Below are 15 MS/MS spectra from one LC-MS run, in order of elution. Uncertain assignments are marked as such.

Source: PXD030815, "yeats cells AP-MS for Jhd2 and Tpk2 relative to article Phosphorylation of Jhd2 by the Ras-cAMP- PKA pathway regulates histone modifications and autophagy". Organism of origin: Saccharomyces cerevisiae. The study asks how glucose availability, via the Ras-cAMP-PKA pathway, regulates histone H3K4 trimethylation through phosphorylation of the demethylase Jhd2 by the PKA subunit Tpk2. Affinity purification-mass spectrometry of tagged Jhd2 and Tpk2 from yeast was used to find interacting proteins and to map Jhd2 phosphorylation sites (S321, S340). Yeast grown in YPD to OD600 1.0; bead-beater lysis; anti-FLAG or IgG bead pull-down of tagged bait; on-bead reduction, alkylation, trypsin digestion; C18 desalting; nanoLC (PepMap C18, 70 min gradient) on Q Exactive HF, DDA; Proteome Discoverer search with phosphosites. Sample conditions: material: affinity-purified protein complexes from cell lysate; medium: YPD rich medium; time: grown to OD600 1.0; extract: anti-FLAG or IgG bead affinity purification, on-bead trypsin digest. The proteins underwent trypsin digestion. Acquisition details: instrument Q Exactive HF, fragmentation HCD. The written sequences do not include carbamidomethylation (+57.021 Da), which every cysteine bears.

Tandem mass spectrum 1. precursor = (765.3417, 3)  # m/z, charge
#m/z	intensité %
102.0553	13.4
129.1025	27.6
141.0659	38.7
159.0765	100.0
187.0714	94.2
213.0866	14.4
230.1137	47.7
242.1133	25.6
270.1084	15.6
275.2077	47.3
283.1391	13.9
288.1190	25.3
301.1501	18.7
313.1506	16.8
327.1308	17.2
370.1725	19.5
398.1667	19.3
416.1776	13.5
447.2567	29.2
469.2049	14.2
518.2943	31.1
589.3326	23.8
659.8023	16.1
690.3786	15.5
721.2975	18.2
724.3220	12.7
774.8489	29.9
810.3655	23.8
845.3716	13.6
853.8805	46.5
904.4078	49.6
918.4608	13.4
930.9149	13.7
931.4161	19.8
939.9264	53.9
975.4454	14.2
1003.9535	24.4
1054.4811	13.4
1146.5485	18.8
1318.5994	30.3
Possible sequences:
#1 GETGAATSATEGDNNNNTAAGDKK 0.99
Modifications: none
Elemental formula: C88H144N30O42
Theoretical neutral mass: 2293.0054 Da
Backbone bonds with an ion: 17 of 23
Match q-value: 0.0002
Peak annotations: imm(E) (102.0553), y1-H2O (129.1025), a2 (159.0765), b2 (187.0714), internal TGA (230.1137), b3-H2O (270.1084), y2 (275.2077), b3 (288.1190), internal GDK (301.1501), b4-H2O (327.1308), b5-H2O (398.1667), b5 (416.1776), y4 (447.2567), b6-H2O (469.2049), y5 (518.2943), y6 (589.3326), y13(2+) (659.8023), y7 (690.3786), y14(2+) (724.3220), y15(2+) (774.8489), y16(2+) (810.3655), y17-NH3(2+) (845.3716), y17(2+) (853.8805), y18(2+) (904.4078), y9 (918.4608), y19-H2O(2+) (930.9149), y19-NH3(2+) (931.4161), y19(2+) (939.9264), y20(2+) (975.4454), y21(2+) (1003.9535), y22(2+) (1054.4811), y11 (1146.5485), y13 (1318.5994)

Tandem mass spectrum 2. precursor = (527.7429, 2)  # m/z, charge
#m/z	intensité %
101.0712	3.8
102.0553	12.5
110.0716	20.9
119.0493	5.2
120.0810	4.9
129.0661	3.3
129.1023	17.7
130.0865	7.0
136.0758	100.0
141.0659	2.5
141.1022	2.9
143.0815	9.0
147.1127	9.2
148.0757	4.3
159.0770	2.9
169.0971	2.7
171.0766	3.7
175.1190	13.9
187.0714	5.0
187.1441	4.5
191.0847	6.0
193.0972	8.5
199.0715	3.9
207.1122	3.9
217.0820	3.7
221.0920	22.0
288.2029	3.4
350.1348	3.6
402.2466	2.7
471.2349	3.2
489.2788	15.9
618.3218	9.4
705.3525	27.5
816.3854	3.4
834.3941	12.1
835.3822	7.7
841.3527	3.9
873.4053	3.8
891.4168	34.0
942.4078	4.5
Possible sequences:
#1 YGESESNIR 0.99
Modifications: none
Elemental formula: C43H67N13O18
Theoretical neutral mass: 1053.4727 Da
Backbone bonds with an ion: 8 of 8
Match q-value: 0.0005
Peak annotations: imm(E) (102.0553), imm(Y) (136.0758), internal GE-CO (159.0770), y1 (175.1190), internal GE (187.0714), a2 (193.0972), internal ES-H2O (199.0715), internal ES (217.0820), b2 (221.0920), y2 (288.2029), b3 (350.1348), y3 (402.2466), y4 (489.2788), y5 (618.3218), y6 (705.3525), y7-H2O (816.3854), y7 (834.3941), y8-H2O (873.4053), y8 (891.4168)

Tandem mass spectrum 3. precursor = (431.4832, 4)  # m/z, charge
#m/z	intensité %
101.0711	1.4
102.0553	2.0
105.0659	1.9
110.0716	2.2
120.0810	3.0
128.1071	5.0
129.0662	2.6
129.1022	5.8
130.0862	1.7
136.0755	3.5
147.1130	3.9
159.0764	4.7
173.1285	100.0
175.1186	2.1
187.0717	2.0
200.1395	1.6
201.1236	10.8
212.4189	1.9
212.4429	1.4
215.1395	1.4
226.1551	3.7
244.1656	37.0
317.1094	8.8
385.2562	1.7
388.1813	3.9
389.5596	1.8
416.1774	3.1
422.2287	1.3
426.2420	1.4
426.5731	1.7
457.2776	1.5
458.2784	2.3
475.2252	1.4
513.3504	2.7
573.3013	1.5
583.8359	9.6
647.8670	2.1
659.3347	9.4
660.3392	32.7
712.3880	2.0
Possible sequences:
#1 DAIEQPSRPTDKPLR 0.90
Modifications: none
Elemental formula: C73H123N23O25
Theoretical neutral mass: 1721.9060 Da
Backbone bonds with an ion: 7 of 14
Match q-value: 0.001
Peak annotations: imm(Q) (101.0711), imm(E) (102.0553), a2 (159.0764), y1 (175.1186), b2 (187.0717), y3 (385.2562), y10(3+) (389.5596), y4 (513.3504), y10(2+) (583.8359), y11(2+) (647.8670), y12(2+) (712.3880)

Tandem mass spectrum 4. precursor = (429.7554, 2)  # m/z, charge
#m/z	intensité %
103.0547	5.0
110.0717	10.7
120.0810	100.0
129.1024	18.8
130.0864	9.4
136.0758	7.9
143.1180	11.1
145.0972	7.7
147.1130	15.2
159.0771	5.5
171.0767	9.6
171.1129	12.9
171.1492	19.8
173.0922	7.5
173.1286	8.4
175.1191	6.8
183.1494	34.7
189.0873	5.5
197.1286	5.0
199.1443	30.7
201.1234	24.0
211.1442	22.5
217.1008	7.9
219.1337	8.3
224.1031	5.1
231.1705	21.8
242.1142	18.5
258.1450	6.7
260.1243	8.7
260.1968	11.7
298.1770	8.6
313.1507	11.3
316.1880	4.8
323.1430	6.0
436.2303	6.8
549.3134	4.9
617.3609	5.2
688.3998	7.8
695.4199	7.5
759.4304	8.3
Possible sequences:
#1 VAALTEVR 0.80
Peak annotations: a2 (143.1180), b2 (171.1129), y1 (175.1191), y5 (617.3609), y6 (688.3998), y7 (759.4304)

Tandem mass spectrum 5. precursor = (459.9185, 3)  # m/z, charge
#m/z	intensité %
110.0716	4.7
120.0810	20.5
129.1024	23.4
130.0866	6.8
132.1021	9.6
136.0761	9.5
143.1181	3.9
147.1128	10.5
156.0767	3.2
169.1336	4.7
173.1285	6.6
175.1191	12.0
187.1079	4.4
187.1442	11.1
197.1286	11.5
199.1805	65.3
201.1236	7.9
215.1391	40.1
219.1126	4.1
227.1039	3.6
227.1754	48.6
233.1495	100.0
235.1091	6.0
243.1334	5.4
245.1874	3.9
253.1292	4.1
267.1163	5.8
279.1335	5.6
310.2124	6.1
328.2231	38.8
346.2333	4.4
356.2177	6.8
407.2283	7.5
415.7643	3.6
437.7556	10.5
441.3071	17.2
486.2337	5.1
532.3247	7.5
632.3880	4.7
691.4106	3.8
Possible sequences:
#1 QLDFPELKPYK 0.50
Peak annotations: imm(F) (120.0810), y1-H2O (129.1024), y1-NH3 (130.0866), imm(Y) (136.0761), y1 (147.1128), y3 (407.2283), y7(2+) (437.7556), b4-H2O (486.2337)

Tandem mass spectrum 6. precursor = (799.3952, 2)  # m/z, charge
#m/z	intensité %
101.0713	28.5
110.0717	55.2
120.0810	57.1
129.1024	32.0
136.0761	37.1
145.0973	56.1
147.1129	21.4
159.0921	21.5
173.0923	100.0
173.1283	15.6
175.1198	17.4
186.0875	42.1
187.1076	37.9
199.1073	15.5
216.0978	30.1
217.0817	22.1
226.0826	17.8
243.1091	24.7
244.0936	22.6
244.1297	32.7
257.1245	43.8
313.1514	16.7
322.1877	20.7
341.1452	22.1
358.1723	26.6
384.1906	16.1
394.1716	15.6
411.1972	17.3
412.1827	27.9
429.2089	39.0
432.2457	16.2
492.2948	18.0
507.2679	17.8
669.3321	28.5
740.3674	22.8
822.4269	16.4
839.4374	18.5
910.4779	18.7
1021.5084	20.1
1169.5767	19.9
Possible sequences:
#1 TAANAMQAVAHIANQS 0.90
Modifications: none
Elemental formula: C65H108N22O23S
Theoretical neutral mass: 1596.7678 Da
Backbone bonds with an ion: 8 of 15
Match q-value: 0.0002
Peak annotations: imm(Q) (101.0713), imm(H) (110.0717), a2 (145.0973), b2 (173.0923), internal AN (186.0875), y2-H2O (216.0978), y2-NH3 (217.0817), internal NQ (243.1091), b3 (244.1297), internal AAN (257.1245), internal AHI (322.1877), b4-NH3 (341.1452), b4 (358.1723), b5-H2O (411.1972), b5-NH3 (412.1827), b5 (429.2089), y6 (669.3321), y7 (740.3674), y8 (839.4374), y9 (910.4779), y10-NH3 (1021.5084), y11 (1169.5767)

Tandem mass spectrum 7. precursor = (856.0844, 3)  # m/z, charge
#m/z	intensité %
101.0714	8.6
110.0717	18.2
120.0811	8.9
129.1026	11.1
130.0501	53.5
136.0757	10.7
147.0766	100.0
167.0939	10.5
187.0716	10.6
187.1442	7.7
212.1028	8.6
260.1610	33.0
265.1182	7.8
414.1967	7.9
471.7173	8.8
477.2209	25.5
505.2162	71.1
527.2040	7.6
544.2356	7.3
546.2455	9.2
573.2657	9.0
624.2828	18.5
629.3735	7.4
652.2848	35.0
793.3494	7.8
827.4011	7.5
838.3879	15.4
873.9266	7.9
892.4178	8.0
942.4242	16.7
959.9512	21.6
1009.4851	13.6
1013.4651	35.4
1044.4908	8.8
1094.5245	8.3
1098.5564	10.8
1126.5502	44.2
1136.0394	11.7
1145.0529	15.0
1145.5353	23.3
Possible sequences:
#1 RVGNVGEDDAIPEVSHAGDVSTTLQ 0.90
Modifications: none
Elemental formula: C106H172N32O42
Theoretical neutral mass: 2565.2307 Da
Backbone bonds with an ion: 9 of 24
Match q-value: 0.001
Peak annotations: imm(Q) (101.0714), imm(H) (110.0717), b2-NH3(2+) (120.0811), y1-NH3 (130.0501), y1 (147.0766), internal GE (187.0716), y2 (260.1610), b9(2+) (471.7173), b8 (827.4011), b17(2+) (873.9266), b9 (942.4242), b19(2+) (959.9512), b20(2+) (1009.4851), b10 (1013.4651), b21-NH3(2+) (1044.4908), b22-H2O(2+) (1094.5245), a11 (1098.5564), b11 (1126.5502), b23-NH3(2+) (1145.5353)

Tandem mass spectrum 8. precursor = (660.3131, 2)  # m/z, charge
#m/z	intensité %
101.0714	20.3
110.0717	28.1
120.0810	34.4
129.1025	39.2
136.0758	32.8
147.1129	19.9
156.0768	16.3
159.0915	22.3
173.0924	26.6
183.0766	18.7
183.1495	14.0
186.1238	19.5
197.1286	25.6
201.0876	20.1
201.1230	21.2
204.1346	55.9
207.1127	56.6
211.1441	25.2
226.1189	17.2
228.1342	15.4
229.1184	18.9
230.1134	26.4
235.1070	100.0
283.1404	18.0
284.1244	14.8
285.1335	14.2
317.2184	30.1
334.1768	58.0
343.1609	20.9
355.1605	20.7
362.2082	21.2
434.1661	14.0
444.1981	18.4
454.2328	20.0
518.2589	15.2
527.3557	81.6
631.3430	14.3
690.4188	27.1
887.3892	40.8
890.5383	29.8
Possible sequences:
#1 SFVVPQEVYDH 0.90
Modifications: none
Elemental formula: C61H86N14O19
Theoretical neutral mass: 1318.6194 Da
Backbone bonds with an ion: 5 of 10
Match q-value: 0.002
Peak annotations: imm(Q) (101.0714), imm(H) (110.0717), imm(F) (120.0810), imm(Y) (136.0758), y1 (156.0768), a2 (207.1127), b2 (235.1070), b3 (334.1768), internal PQE (355.1605), y3 (434.1661), y7(2+) (444.1981), internal VPQE (454.2328), y7 (887.3892)

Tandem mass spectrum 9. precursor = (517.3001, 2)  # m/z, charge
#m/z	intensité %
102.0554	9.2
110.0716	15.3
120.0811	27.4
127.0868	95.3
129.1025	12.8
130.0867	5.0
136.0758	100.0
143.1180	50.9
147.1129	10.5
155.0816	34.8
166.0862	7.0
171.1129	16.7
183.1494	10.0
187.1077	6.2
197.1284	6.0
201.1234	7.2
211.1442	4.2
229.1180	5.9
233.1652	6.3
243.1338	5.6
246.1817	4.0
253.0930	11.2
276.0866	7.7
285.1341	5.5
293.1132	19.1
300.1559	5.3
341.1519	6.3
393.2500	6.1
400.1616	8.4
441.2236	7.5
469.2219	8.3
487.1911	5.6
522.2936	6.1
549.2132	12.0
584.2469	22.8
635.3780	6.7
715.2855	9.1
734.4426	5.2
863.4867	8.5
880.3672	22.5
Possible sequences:
#1 AVEVIEFVK 0.98
Modifications: none
Elemental formula: C49H80N10O14
Theoretical neutral mass: 1032.5855 Da
Backbone bonds with an ion: 7 of 8
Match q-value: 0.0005
Peak annotations: imm(E) (102.0554), imm(F) (120.0811), y1-H2O (129.1025), y1-NH3 (130.0867), a2 (143.1180), y1 (147.1129), b2 (171.1129), y2 (246.1817), b3 (300.1559), y3 (393.2500), y4 (522.2936), y5 (635.3780), y6 (734.4426), y7 (863.4867)

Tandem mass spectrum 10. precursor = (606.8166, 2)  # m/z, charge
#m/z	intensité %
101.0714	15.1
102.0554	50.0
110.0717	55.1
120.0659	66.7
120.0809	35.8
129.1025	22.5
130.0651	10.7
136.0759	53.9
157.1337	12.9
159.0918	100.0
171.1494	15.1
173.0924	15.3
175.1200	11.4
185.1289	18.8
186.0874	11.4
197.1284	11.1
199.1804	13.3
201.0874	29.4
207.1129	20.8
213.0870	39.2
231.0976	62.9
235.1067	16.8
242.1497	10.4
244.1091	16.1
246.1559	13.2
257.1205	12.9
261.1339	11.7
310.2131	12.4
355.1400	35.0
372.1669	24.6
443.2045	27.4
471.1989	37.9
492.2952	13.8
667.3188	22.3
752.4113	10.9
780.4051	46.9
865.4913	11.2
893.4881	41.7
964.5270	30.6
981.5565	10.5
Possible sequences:
#1 GEFHPVLLAET 0.99
Modifications: none
Elemental formula: C56H85N13O17
Theoretical neutral mass: 1211.6186 Da
Backbone bonds with an ion: 6 of 10
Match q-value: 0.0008
Peak annotations: y1-H2O (102.0554), imm(H) (110.0717), y1 (120.0659), imm(F) (120.0809), internal LA-CO (157.1337), internal AE-CO (173.0924), internal LA (185.1289), internal PV (197.1284), internal AE (201.0874), y2-H2O (231.0976), internal PVL (310.2131), a4 (443.2045), b4 (471.1989), b6 (667.3188), a7 (752.4113), b7 (780.4051), a8 (865.4913), b8 (893.4881), b9 (964.5270)

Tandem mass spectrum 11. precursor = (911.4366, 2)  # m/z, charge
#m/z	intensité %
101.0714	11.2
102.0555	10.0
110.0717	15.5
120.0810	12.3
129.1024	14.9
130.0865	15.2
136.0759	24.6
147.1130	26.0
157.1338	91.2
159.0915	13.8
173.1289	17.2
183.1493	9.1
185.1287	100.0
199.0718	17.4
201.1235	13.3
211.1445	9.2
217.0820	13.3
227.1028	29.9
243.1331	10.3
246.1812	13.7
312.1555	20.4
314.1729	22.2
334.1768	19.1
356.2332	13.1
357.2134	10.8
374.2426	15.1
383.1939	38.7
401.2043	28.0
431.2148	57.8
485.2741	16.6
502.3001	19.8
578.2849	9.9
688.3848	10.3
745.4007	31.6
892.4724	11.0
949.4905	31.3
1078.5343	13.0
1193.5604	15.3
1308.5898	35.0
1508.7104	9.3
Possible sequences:
#1 ALESIDDEGFGWQQVK 0.99
Modifications: none
Elemental formula: C81H120N20O28
Theoretical neutral mass: 1820.8581 Da
Backbone bonds with an ion: 14 of 15
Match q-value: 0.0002
Peak annotations: imm(Q) (101.0714), imm(E) (102.0555), imm(F) (120.0810), y1-H2O (129.1024), y1-NH3 (130.0865), y1 (147.1130), a2 (157.1338), imm(W) (159.0915), internal SI-CO (173.1289), b2 (185.1287), internal ES-H2O (199.0718), internal SI (201.1235), internal ES (217.0820), internal LE (243.1331), y2 (246.1812), b3 (314.1729), y3-H2O (356.2332), y3-NH3 (357.2134), y3 (374.2426), b4-H2O (383.1939), b4 (401.2043), y4-NH3 (485.2741), y4 (502.3001), y5 (688.3848), y6 (745.4007), y7 (892.4724), y8 (949.4905), y9 (1078.5343), y10 (1193.5604), y11 (1308.5898), y13 (1508.7104)

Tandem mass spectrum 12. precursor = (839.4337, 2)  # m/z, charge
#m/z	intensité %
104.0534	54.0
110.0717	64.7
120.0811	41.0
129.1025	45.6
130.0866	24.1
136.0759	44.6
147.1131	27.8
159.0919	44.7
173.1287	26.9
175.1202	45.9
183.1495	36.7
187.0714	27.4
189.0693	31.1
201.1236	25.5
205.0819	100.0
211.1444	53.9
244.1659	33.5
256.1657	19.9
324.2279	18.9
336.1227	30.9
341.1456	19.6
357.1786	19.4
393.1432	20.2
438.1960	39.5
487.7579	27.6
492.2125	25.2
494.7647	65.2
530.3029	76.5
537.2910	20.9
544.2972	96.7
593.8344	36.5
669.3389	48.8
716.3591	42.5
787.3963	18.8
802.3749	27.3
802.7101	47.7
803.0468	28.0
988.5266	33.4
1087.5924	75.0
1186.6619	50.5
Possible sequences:
#1 LPLVGGHEGAGVVVGMGE 0.90
Modifications: none
Elemental formula: C73H120N20O23S
Theoretical neutral mass: 1676.8556 Da
Backbone bonds with an ion: 8 of 17
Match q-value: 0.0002
Peak annotations: imm(M) (104.0534), imm(H) (110.0717), a2 (183.1495), y2-H2O (187.0714), internal GM (189.0693), y2 (205.0819), b2 (211.1444), internal GVV (256.1657), b3 (324.2279), y3 (336.1227), y4 (393.1432), y5 (492.2125), b11(2+) (494.7647), b12(2+) (544.2972), b13(2+) (593.8344), b11 (988.5266), b12 (1087.5924), b13 (1186.6619)

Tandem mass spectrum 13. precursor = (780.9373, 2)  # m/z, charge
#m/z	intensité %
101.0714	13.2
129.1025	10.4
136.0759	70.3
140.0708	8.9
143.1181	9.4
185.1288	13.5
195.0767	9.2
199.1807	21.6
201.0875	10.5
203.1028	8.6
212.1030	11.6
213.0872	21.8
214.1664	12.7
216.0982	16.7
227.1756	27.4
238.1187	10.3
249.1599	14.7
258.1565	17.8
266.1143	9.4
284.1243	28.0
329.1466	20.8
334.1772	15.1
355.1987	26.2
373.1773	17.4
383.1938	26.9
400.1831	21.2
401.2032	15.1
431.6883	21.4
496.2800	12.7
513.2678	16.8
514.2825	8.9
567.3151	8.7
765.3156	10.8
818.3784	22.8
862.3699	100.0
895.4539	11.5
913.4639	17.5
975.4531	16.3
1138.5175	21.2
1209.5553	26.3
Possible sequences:
#1 LIIAGGVGEFEAGISK 0.35
Peak annotations: y1-H2O (129.1025), a2 (199.1807), b2 (227.1756)

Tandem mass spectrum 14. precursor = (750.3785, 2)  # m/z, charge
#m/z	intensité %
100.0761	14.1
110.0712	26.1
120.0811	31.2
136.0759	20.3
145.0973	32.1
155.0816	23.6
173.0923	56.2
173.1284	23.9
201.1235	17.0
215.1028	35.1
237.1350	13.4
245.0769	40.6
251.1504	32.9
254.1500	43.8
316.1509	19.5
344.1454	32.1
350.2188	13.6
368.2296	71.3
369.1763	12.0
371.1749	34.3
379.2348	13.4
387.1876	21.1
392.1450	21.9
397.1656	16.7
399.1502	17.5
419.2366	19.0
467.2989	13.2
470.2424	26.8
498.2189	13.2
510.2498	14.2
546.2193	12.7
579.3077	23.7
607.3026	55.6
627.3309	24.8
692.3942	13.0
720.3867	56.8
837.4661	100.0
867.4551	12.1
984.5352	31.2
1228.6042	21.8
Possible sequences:
#1 ATVDEFPLCVHLV 0.99
Modifications: only the fixed ones
Elemental formula: C68H106N16O20S
Theoretical neutral mass: 1498.7490 Da
Backbone bonds with an ion: 8 of 12
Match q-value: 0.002
Peak annotations: y1-H2O (100.0761), imm(H) (110.0712), imm(F) (120.0811), a2 (145.0973), b2-H2O (155.0816), b2 (173.0923), internal TV-CO (173.1284), internal TV (201.1235), internal VD (215.1028), internal VH (237.1350), internal DE (245.0769), internal HL (251.1504), b3-H2O (254.1500), internal TVD (316.1509), internal VDE (344.1454), y3-H2O (350.2188), y3 (368.2296), b4-H2O (369.1763), internal PLC (371.1749), b4 (387.1876), internal DEF (392.1450), internal CVH (397.1656), y7(2+) (419.2366), y4 (467.2989), internal PLCV (470.2424), b5-H2O (498.2189), internal LCVH (510.2498), internal PLCVH (607.3026), y5 (627.3309), internal PLCVHL (720.3867), y7 (837.4661), y8 (984.5352), y10 (1228.6042)

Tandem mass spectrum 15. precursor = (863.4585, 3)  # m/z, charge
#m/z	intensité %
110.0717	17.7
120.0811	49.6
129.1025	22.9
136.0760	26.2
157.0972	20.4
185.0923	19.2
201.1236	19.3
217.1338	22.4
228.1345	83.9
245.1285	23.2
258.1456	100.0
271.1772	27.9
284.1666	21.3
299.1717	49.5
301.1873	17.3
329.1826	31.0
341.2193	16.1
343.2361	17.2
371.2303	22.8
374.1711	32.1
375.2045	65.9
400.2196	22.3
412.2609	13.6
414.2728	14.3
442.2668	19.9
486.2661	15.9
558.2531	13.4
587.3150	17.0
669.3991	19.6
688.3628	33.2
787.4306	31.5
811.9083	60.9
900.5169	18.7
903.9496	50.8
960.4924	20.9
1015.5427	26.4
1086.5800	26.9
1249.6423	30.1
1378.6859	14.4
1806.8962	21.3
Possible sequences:
#1 SGLIAAGVIPSPFEYADIVTTTTHK 0.99
Modifications: none
Elemental formula: C118H186N28O37
Theoretical neutral mass: 2587.3534 Da
Backbone bonds with an ion: 15 of 24
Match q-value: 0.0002
Peak annotations: imm(H) (110.0717), imm(F) (120.0811), y1-H2O (129.1025), imm(Y) (136.0760), internal GV (157.0972), internal PS (185.0923), internal VT (201.1236), internal PF-CO (217.1338), internal AGV (228.1345), internal PF (245.1285), b3 (258.1456), internal AAGV (299.1717), internal AGVI (341.2193), a4 (343.2361), b4 (371.2303), internal PFE (374.1711), a5 (414.2728), b5 (442.2668), y4 (486.2661), internal PSPFE (558.2531), y5 (587.3150), b8 (669.3991), y6 (688.3628), y7 (787.4306), y14(2+) (811.9083), y8 (900.5169), y16(2+) (903.9496), y17(2+) (960.4924), y9 (1015.5427), y10 (1086.5800), y11 (1249.6423), y12 (1378.6859), y16 (1806.8962)